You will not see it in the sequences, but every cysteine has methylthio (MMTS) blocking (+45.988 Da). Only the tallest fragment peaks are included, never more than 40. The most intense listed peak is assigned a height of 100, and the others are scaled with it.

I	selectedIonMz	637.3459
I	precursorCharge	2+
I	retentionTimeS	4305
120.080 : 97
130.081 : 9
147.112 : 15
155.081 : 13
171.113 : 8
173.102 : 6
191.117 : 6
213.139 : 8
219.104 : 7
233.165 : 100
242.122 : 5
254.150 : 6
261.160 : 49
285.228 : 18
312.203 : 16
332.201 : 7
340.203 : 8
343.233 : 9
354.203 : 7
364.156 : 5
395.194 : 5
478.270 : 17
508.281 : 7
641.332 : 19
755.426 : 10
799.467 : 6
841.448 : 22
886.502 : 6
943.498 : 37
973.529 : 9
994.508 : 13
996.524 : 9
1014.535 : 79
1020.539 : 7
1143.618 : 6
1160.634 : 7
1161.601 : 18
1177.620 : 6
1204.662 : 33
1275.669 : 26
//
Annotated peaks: 233.17 a2+, 120.08 imm F, 261.16 b2+, 841.45 y7+, 641.33 y5+, 478.27 y4+, 147.11 y1+, 332.20 b3+
Possible peptides: {"LFATSLYSMIK": "very strong, 99%"}
Modified residues: none; Elemental formula: C60H96N12O16S; Calculated monoisotopic mass: 1272.6788 Da; Precursor error: -1.2 ppm; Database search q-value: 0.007

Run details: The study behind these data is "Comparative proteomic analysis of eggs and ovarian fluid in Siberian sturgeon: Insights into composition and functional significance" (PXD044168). The sample was taken from Acipenser baerii. Protease for the digest: trypsin. The peptides were measured on Orbitrap Exploris 480.